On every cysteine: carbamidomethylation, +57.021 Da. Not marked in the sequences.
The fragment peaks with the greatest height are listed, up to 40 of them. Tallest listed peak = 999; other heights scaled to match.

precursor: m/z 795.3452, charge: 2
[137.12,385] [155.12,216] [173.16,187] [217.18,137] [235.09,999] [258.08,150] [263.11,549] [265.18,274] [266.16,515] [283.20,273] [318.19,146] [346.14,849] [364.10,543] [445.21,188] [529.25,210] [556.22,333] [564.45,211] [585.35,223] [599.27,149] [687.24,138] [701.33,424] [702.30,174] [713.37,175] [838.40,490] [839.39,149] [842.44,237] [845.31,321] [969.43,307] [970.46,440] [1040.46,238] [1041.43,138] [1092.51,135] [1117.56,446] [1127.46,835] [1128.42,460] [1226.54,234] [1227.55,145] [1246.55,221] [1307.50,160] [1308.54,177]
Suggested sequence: DFTVSAMHGDMDQK(+8) (confidence 99%)
Formula: C59[13C]6H100N16[15N]2O24S2 | Backbone bonds with an ion: 10 of 13 | Protein's organism: Homo sapiens | Observed mass: 1588.676 Da
Fragment matches:
m/z 235.09: a2
m/z 346.14: b3-H2O
m/z 1127.46: y10
m/z 263.11: b2
m/z 364.10: b3
m/z 266.16: y2-NH3
m/z 838.40: y7
m/z 1128.42: y10 isotope
m/z 701.33: y6
m/z 137.12: y1-H2O
m/z 969.43: y8
m/z 265.18: y2-H2O
m/z 283.20: y2
m/z 1040.46: y9
m/z 1226.54: y11
m/z 155.12: y1
m/z 564.45: y10++
m/z 529.25: y4
m/z 445.21: b4-H2O
m/z 702.30: y6 isotope
m/z 1307.50: b12
m/z 839.39: y7 isotope
m/z 1227.55: y11 isotope
m/z 1041.43: y9 isotope

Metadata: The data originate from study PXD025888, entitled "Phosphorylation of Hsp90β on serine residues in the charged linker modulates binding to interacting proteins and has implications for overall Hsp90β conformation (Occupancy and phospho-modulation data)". The specimen is from Homo sapiens. Acquired on Orbitrap Fusion. Fragment tolerance: 0.5 m/z.